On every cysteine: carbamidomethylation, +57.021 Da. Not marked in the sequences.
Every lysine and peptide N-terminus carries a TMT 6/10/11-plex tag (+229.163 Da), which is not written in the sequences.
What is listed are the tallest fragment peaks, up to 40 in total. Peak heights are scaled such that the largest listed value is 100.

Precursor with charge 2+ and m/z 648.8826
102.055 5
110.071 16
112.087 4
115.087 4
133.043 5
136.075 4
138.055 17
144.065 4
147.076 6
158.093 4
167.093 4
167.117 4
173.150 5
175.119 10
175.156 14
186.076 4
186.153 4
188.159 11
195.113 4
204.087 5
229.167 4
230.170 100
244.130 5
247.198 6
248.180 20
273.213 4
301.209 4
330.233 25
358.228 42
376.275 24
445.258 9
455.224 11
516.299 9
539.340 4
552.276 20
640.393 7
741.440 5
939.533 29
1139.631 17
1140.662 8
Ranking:
1. QPTTTYK (0.98)
Mods: only the fixed ones
Molecular formula: C53[13C]8H99N11[15N]2O17
Monoisotopic mass: 1295.7491 Da
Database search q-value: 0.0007
Precursor neutral mass: 1295.751 Da
Cleavage: one end was not made by the enzyme
Order not shown by the fragments: P2-T3
Annotation: 376.275 -> y1, 539.340 -> y2, 640.393 -> y3, 741.440 -> y4, 939.533 -> y6, 358.228 -> b1, 330.233 -> a1, 136.075 -> imm(Y), 230.170 -> cleaved tag

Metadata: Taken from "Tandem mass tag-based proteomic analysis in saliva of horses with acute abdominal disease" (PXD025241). The specimen is from Equus caballus. Saliva collected by Salivette; acetone precipitation, DTT reduction, iodoacetamide alkylation, trypsin digestion, TMT 6-plex labelling with pooled internal standard; nano-LC (UltiMate 3000 RSLCnano) with Q Exactive Plus MS/MS. Sample details: material: saliva; mixed conditions: acute abdominal disease and healthy horses with pooled internal standard. The digestion used trypsin. Acquired on Q Exactive Plus.